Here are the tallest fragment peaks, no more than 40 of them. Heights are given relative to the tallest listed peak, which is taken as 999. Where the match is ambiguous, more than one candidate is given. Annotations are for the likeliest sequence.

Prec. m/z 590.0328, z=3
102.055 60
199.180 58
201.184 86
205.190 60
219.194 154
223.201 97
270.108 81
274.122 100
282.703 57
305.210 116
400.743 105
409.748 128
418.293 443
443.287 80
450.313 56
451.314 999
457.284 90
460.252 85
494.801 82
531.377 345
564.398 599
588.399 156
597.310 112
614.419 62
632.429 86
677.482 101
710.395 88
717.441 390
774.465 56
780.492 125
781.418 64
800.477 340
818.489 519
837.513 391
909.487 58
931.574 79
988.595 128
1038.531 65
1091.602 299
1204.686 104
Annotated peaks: 451.314 [y_1] | 564.398 [y_2] | 282.703 [y_2(2+)] | 677.482 [y_3] | 780.492 [y_4] | 837.513 [y_5] | 418.293 [b_1] | 531.377 [b_2] | 588.399 [b_3] | 717.441 [b_4] | 818.489 [b_5] | 931.574 [b_6] | 988.595 [b_7] | 1091.602 [b_8] | 1204.686 [b_9] | 800.477 [b_5-H2O] | 274.122 [int(IGC)] | 102.055 [E immonium] | 305.210 [intact tag]
Top hit: [iTRAQ8plex]-LLGETIGCLIK[iTRAQ8plex] [99%]
Modified residues: an iTRAQ 8-plex tag on the N-terminus and an iTRAQ 8-plex tag on K11 | Elemental formula: C66[13C]14H142N18[15N]2O21S | Error: -1.3 ppm | Explained intensity: 75% | Cleavages seen: 10 of 10 | Precursor neutral mass: 1767.077 Da

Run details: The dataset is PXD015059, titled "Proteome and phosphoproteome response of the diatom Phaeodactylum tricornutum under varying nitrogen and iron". The origin of the sample is Phaeodactylum tricornutum. The sample: material: cells. Digest: trypsin. Note that the instrument was LTQ Orbitrap Velos.